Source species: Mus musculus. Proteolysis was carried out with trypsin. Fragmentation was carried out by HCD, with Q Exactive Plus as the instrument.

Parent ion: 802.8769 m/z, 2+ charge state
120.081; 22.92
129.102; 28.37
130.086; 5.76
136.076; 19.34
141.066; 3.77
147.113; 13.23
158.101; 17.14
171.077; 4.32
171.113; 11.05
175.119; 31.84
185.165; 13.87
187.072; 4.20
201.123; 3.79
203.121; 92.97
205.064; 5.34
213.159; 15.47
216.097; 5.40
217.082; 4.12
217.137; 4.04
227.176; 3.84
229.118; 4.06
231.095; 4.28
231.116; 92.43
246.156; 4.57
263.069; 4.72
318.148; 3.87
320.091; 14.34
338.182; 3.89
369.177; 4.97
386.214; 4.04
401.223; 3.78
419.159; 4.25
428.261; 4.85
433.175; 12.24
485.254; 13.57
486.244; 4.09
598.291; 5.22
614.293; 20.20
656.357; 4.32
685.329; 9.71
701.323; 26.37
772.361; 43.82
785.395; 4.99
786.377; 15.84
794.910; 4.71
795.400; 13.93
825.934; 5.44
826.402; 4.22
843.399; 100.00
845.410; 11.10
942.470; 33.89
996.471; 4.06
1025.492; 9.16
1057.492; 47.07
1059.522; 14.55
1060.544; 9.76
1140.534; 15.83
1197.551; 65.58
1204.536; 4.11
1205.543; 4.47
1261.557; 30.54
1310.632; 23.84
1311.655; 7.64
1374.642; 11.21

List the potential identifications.
- MVIGM[+15.9949]DVAASEFYR (high)

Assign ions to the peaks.
175.119 = y1; 338.182 = y2; 485.254 = y3; 614.293 = y4; 701.323 = y5; 772.361 = y6; 843.399 = y7; 942.470 = y8; 1057.492 = y9; 1204.536 = y10; 1261.557 = y11; 1374.642 = y12; 231.116 = b2; 401.223 = b4; 1140.534 = y10-CH4SO; 1197.551 = y11-CH4SO; 1310.632 = y12-CH4SO; 203.121 = a2; 171.113 = internal IG; 185.165 = internal VI-CO; 205.064 = internal GM[+15.9949]; 213.159 = internal VI; 217.082 = internal SE; 263.069 = internal M[+15.9949]D; 318.148 = internal IGM[+15.9949]; 320.091 = internal GM[+15.9949]D; 419.159 = internal GM[+15.9949]DV; 433.175 = internal IGM[+15.9949]D; 120.081 = F immonium; 136.076 = Y immonium; 1205.543 = y10 M+1

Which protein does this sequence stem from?
Gamma-enolase (Eno2, P17183), residues 240 to 253.